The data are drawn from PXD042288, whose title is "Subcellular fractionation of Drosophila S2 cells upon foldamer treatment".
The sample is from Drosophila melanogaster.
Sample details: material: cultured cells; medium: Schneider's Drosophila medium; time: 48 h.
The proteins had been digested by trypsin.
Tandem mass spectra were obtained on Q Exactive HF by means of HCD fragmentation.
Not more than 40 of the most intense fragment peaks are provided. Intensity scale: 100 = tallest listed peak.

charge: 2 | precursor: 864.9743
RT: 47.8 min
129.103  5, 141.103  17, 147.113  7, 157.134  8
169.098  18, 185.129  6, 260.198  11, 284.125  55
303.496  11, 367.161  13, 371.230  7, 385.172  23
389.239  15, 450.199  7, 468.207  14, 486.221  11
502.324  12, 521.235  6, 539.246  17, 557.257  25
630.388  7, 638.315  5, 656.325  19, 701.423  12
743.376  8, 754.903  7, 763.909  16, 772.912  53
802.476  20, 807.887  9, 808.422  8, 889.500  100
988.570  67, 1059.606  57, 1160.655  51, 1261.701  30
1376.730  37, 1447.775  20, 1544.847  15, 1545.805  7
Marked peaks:
* 147.113 = y1 +K
* 260.198 = y2 +L
* 389.239 = y3 +E
* 502.324 = y4 +I
* 630.388 = y5 +Q
* 701.423 = y6 +A
* 802.476 = y7 +T
* 889.500 = y8 +S
* 988.570 = y9 +V
* 1059.606 = y10 +A
* 1160.655 = y11 +T
* 1261.701 = y12 +T
* 1376.730 = y13 +D
* 1447.775 = y14 +A
* 772.912 = y15(2+) +P
* 808.422 = y16(2+) +A
* 185.129 = b2 +LA
* 129.103 = y1-18
* 371.230 = y3-18
* 763.909 = y15-18(2+)
* 157.134 = a2
* 141.103 = internal-AP-28
* 169.098 = internal-AP
* 284.125 = internal-PAD
* 385.172 = internal-PADT
* 486.221 = internal-PADTT
* 557.257 = internal-PADTTA
Proposed peptide: LAPADTTAVSTAQIELK
Assignment confidence: near certain
Modifications: none; Chemical formula: C75H129N19O27; Explained intensity: 83%; Backbone bonds with an ion: 16 of 16; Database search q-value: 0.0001; Protein: SH3 domain-binding glutamic acid-rich protein homolog (Sh3beta, Q9NFP5); Neutral mass: 1727.934 Da; Order not shown by the fragments: none